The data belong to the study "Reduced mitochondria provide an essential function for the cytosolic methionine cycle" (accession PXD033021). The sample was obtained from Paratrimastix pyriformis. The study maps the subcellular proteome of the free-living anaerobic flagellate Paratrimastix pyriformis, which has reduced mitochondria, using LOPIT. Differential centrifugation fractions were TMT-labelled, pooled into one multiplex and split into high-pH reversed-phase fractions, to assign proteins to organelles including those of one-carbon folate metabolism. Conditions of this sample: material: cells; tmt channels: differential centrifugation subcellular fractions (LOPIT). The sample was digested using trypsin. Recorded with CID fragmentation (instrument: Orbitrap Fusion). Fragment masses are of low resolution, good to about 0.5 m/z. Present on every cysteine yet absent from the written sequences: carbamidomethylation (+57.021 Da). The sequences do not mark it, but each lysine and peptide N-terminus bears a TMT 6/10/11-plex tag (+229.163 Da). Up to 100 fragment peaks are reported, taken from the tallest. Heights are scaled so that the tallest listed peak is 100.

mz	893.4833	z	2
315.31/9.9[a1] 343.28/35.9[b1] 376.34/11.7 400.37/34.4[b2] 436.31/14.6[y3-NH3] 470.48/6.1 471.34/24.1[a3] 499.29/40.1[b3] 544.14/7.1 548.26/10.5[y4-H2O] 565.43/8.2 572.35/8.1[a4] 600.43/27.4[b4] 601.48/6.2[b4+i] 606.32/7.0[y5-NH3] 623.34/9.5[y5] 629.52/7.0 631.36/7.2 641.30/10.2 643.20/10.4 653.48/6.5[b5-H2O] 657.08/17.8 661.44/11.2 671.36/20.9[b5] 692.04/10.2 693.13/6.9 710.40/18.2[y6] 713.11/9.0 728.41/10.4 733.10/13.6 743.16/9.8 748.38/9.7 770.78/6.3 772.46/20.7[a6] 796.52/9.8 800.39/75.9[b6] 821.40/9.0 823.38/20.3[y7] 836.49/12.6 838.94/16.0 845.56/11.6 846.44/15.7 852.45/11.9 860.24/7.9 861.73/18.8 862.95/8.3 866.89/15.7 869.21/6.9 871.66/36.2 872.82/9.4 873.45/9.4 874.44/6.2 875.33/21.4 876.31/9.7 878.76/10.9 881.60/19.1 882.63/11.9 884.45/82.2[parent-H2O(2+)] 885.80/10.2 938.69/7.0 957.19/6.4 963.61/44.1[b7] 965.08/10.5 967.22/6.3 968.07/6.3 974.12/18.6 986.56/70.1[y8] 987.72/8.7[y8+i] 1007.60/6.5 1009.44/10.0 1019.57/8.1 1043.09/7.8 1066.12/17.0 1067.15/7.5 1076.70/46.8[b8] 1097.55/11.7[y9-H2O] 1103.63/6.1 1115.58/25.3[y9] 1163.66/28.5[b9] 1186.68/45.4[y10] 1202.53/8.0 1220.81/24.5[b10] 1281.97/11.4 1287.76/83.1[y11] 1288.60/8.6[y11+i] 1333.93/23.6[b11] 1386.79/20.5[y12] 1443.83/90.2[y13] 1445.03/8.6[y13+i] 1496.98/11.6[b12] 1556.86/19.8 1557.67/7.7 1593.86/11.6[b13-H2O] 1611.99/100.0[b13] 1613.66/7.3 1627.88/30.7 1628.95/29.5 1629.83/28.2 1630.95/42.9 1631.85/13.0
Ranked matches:
1) LGVTAEYLSGIYDR	confident, 99%
Chemical formula: C78[13C]4H129N18[15N]O25; Calculated monoisotopic mass: 1784.9512 Da; Precursor error: +0.5 ppm; Intensity explained: 59%; Cleavages seen: 13 of 13; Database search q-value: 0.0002; From protein: Brefeldin A-inhibited guanine nucleotide-exchange protein 2 (PAPYR_459, A0ABQ8UZJ6); Protein positions: 881-894; Organism: Paratrimastix pyriformis; Observed mass: 1784.952 Da